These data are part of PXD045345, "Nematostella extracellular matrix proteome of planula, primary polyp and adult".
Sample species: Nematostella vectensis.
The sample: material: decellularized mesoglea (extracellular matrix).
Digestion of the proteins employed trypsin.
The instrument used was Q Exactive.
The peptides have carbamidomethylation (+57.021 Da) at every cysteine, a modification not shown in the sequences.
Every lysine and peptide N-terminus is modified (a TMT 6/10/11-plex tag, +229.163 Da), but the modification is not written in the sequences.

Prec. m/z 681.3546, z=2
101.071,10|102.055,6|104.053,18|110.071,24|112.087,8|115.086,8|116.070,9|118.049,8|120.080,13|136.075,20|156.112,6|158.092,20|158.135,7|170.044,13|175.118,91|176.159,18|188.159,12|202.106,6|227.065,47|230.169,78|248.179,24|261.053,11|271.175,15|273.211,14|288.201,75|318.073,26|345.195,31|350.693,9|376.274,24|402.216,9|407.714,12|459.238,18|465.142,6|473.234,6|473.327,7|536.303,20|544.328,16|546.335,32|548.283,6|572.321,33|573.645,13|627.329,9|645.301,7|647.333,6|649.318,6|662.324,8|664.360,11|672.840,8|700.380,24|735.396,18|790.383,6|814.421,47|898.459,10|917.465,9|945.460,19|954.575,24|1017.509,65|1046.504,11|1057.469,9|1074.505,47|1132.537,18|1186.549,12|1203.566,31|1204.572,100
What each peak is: 175.118 y1, 288.201 y2, 548.283 y4, 662.324 y5, 790.383 y6, 1017.509 y9, 345.195 b1, 402.216 b2, 459.238 b3, 572.321 b4, 700.380 b5, 814.421 b6, 945.460 b7, 1074.505 b8, 158.092 y1-NH3, 271.175 y2-NH3, 645.301 y5-NH3, 1057.469 b8-NH3, 544.328 a4, 917.465 a7, 1046.504 a8, 672.840 prec-NH3^2, 101.071 imm Q, 102.055 imm E, 104.053 imm M, 112.087 imm R-NH3, 230.169 cleaved tag
First choice: DGGLQNMEIR
Estimated confidence: confident, 99%
Competing matches: -
Mods: only the fixed ones; Molecular formula: C53[13C]4H97N16[15N]O19S; Error: -1.9 ppm; Share of listed intensity explained: 52%; Bond coverage: 9 of 9; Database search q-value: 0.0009; Precursor neutral mass: 1360.695 Da; Order taken from the database: none